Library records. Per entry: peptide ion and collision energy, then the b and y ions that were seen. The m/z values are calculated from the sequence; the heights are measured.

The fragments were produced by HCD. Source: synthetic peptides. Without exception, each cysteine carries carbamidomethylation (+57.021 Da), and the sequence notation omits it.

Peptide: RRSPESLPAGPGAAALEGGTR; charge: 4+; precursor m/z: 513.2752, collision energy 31
175.119|4 y1
316.672|5 y6 2+
333.188|5 y3
351.193|3 b10 3+
352.190|1 y7 2+
383.544|4 b11 3+
390.210|56 y4
402.551|22 b12 3+
413.730|4 b7 2+
426.230|13 b13 3+
449.909|4 b14 3+
462.257|1 b8 2+
497.775|11 b9 2+
500.265|4 y11 2+
519.252|67 y5
526.286|90 b10 2+
603.323|100 b12 2+
626.337|2 b5
632.336|46 y6
638.841|64 b13 2+
674.360|53 b14 2+
703.373|34 y7
709.879|65 b15 2+
766.421|8 b16 2+
774.410|15 y8
845.448|3 y9
902.469|6 y10

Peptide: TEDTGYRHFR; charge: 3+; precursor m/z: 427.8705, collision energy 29
175.119|10 y1
231.098|9 b2
322.187|3 y2
389.709|1 y5 2+
418.220|9 y6 2+
459.246|6 y3
468.744|67 y7 2+
526.257|100 y8 2+
590.778|59 y9 2+

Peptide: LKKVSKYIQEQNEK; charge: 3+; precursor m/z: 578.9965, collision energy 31
147.113|14 y1
242.186|17 b2
276.155|3 y2
390.198|3 y3
424.274|5 b7 2+
444.725|2 y7 2+
469.350|5 b4
480.816|5 b8 2+
518.257|5 y4
590.304|8 y9 2+
633.820|17 y10 2+
647.299|11 y5
683.354|30 y11 2+
730.417|5 b12 2+
747.402|100 y12 2+
775.358|17 y6
794.938|6 b13 2+
811.449|9 y13 2+
888.442|14 y7
1051.505|11 y8
1266.632|5 y10